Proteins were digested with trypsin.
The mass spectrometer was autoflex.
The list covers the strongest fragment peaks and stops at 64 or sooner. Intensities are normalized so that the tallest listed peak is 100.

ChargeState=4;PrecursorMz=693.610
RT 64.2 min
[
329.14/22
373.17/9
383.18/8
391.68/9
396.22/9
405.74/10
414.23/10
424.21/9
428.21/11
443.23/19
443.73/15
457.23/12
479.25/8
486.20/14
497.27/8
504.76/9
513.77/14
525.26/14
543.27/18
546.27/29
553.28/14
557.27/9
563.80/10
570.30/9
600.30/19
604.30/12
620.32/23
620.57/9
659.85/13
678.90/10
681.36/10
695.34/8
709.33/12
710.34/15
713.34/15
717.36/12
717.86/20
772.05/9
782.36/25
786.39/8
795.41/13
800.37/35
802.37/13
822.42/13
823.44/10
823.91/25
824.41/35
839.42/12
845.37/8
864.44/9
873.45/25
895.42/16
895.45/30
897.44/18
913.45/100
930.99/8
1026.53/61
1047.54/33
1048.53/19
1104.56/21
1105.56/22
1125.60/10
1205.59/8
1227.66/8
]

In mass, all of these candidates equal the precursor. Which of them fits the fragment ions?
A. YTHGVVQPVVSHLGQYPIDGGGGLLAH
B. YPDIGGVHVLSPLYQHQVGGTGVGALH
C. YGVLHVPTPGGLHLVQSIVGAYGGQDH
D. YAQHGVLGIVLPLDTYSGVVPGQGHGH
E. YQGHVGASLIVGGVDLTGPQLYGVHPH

It's E: YQGHVGASLIVGGVDLTGPQLYGVHPH.

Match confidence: confident
Matched peaks: 546.27 is y5, 709.33 is y6, 822.42 is y7, 1047.54 is y9, 1104.56 is y10, 1205.59 is y11, 659.85 is y12++, 717.36 is y13++, 795.41 is y15++, 823.91 is y16++, 873.45 is y17++, 486.20 is b4, 713.34 is b7, 800.37 is b8, 913.45 is b9, 457.23 is b9++, 1026.53 is b10, 513.77 is b10++, 1125.60 is b11, 620.32 is b13++, 786.39 is y15-H2O++, 864.44 is y17-H2O++, 782.36 is b8-H2O, 391.68 is b8-H2O++, 895.45 is b9-H2O, 504.76 is b10-H2O++, 717.86 is y13++ iso1, 824.41 is y16++ iso1, 1105.56 is y10 iso1